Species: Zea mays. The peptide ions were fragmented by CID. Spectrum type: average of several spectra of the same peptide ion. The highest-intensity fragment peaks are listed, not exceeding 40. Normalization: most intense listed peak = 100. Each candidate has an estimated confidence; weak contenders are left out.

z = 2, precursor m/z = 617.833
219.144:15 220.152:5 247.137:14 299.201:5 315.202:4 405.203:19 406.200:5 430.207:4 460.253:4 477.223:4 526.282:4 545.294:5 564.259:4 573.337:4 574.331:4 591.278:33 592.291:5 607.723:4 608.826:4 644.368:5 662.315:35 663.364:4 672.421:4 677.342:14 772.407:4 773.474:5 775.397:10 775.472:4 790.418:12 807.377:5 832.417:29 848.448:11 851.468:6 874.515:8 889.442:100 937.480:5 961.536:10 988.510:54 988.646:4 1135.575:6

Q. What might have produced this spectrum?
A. VFVGGLAWETR
Probability: 0.99
Lower-ranked matches: -

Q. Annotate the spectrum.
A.
* 219.144 = a2
* 220.152 = a2 iso1
* 247.137 = b2
* 405.203 = y3
* 406.200 = y3 iso1
* 460.253 = b5
* 573.337 = b6
* 591.278 = y4
* 592.291 = y4 iso1
* 608.826 = parent-18^2
* 644.368 = b7
* 662.315 = y5
* 775.397 = y6
* 832.417 = y7
* 889.442 = y8
* 988.510 = y9
* 1135.575 = y10